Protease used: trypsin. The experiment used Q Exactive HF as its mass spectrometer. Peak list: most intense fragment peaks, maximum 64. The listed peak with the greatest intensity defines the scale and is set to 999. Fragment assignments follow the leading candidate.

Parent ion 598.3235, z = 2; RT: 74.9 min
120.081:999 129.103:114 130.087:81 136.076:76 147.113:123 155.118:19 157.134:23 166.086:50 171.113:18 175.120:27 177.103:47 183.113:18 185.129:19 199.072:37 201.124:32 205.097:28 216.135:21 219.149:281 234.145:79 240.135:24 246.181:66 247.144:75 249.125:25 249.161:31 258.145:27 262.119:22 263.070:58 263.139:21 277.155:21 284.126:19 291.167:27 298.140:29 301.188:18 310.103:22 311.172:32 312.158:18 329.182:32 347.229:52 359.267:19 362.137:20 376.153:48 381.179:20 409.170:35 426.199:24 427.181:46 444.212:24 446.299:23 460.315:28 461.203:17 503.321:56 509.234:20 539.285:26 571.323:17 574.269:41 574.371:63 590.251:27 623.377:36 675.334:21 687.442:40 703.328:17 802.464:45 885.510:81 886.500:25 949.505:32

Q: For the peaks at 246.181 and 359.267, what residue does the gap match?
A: The step is 113.086; leucine or isoleucine (L/I) has residue mass 113.084 and matches it.

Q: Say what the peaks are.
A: [(147.113, "y1 +K"), (246.181, "y2 +V"), (359.267, "y3 +I"), (446.299, "y4 +S"), (503.321, "y5 +G"), (687.442, "y7 +LA"), (802.464, "y8 +D"), (949.505, "y9 +M[+15.9949]"), (247.144, "b2 +FV"), (129.103, "y1-18"), (130.087, "y1-17"), (885.510, "y9-64"), (219.149, "a2"), (157.134, "int LA-28"), (183.113, "int SI-18"), (185.129, "int LA"), (201.124, "int SI"), (240.135, "int GSI-18"), (258.145, "int GSI"), (263.070, "int M[+15.9949]D"), (329.182, "int LAGS"), (362.137, "int VM[+15.9949]D"), (376.153, "int M[+15.9949]DL"), (120.081, "Imm-F")]

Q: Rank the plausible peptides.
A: FVM[+15.9949]DLAGSIVK (0.99)

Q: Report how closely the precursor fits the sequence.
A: +0.5 ppm, based on a calculated m/z of 598.3232.

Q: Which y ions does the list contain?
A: y1, y2, y3, y4, y5, y7, y8 and y9.